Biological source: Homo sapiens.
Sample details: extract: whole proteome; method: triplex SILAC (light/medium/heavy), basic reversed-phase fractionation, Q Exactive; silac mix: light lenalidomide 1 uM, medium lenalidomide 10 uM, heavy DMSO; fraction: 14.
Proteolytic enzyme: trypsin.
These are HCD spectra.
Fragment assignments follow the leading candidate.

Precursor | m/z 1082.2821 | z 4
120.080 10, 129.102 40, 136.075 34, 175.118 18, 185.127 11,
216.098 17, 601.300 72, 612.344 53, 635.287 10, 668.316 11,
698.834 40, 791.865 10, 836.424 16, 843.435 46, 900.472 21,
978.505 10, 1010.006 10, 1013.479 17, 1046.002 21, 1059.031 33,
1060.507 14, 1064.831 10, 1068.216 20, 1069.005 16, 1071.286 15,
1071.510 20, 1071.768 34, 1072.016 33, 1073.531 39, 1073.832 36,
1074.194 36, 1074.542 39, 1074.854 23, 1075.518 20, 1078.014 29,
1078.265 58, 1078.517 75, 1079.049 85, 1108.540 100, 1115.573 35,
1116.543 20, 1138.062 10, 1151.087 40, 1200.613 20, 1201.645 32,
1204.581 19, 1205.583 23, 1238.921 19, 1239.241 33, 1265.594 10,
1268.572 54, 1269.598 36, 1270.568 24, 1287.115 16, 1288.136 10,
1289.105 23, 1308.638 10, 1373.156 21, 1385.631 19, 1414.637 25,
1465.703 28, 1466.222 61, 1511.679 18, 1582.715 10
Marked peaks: 175.118 [y1 +R], 668.316 [y5], 1108.540 [y9], 1268.572 [y10 +C(+57.02)], 698.834 [y11 2+ +K], 1511.679 [y12 +D], 1582.715 [y13 +A], 791.865 [y13 2+], 1013.479 [y17 2+], 1385.631 [y24 2+], 1238.921 [y34 3+], 612.344 [b5], 843.435 [b16 2+], 1059.031 [b20 2+], 1115.573 [b21 2+ +L], 1151.087 [b22 2+ +A], 1200.613 [b23 2+ +V], 1465.703 [b28 2+], 1073.531 [b30 3+ +KC(+57.02)], 1078.014 [parent-NH3 4+], 136.075 [imm. Y], 1078.265 [parent-NH3 4+ M+1], 1078.517 [parent-NH3 4+ M+2]
First choice: NLIRDNRVVYGGGAAEISC(+57.02)ALAVSQEADKC(+57.02)PTLEQYAMR (confidence 0.90)
PTMs: carbamidomethylation on C19 and carbamidomethylation on C30
Theoretical neutral mass: 4325.0991 Da
Mass error: +0.0 ppm
Explained intensity: 44%
Backbone bonds with an ion: 14 of 38
Protein: T-complex protein 1 subunit epsilon (CCT5, P48643)
Residues: 411-449
Taxon: Homo sapiens